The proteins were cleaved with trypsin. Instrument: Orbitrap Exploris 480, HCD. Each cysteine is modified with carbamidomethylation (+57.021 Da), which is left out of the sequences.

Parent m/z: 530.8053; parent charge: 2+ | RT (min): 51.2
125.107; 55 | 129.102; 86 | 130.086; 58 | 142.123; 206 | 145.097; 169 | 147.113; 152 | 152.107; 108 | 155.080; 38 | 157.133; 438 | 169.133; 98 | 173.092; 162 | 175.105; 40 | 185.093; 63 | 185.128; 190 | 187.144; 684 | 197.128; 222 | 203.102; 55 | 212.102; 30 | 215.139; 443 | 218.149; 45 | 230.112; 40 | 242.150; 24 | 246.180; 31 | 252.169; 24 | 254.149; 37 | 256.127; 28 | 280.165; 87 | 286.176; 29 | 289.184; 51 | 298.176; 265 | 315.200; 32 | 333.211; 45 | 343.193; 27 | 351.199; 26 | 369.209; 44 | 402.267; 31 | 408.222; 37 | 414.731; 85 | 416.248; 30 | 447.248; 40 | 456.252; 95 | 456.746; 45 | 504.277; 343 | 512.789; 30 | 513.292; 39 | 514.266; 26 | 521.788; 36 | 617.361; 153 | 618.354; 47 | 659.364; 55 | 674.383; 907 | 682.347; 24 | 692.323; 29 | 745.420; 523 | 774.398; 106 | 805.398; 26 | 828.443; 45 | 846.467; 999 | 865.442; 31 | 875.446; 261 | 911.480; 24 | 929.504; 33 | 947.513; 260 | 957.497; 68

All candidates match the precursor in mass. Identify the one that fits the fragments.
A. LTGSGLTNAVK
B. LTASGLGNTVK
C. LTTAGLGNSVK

LTTAGLGNSVK, candidate C. Matches (b and y ions) = 5 for A, 6 for B and 10 for C.

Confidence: 0.99
Annotation: 129.102 [y(1)-H2O], 130.086 [y(1)-NH3], 145.097 [internal TA-CO], 147.113 [y(1)], 155.080 [internal TA-H2O], 173.092 [internal TA], 185.093 [internal TT-H2O], 187.144 [a(2)], 197.128 [b(2)-H2O], 203.102 [internal TT], 212.102 [internal TAG-H2O], 215.139 [b(2)], 230.112 [internal TAG], 242.150 [internal AGL], 246.180 [y(2)], 298.176 [b(3)-H2O], 315.200 [y(3)-H2O], 333.211 [y(3)], 369.209 [b(4)-H2O], 414.731 [y(9)-H2O(2+)], 504.277 [y(5)], 617.361 [y(6)], 674.383 [y(7)], 745.420 [y(8)], 846.467 [y(9)], 929.504 [y(10)-H2O], 947.513 [y(10)]